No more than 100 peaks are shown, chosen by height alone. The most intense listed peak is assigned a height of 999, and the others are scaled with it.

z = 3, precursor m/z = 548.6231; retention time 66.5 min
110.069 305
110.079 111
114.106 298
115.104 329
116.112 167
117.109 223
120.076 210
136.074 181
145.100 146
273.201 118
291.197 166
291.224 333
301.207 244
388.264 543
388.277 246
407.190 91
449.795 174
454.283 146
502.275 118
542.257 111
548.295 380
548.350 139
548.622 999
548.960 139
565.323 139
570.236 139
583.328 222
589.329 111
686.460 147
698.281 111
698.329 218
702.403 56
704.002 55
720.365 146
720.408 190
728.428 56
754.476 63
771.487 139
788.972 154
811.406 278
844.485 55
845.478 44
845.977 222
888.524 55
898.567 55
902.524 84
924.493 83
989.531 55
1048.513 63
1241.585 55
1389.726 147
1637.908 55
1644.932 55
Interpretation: (itraq4)-LC(mmts)YQILHEYK(itraq4) (99%)
Share of listed intensity explained: 24%
Observed mass: 1642.847 Da
Annotated peaks:
* 114.106 = reporter ion
* 115.104 = reporter ion
* 116.112 = reporter ion
* 117.109 = reporter ion
* 407.190 = b2
* 454.283 = y2
* 565.323 = y3-H2O
* 583.328 = y3
* 698.329 = b4
* 811.406 = b5
* 924.493 = b6

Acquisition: Taxon: Arabidopsis thaliana. Recorded for this sample: material: root; fraction: SCX fraction 48. The digest was prepared with trypsin. The instrument was TripleTOF 5600.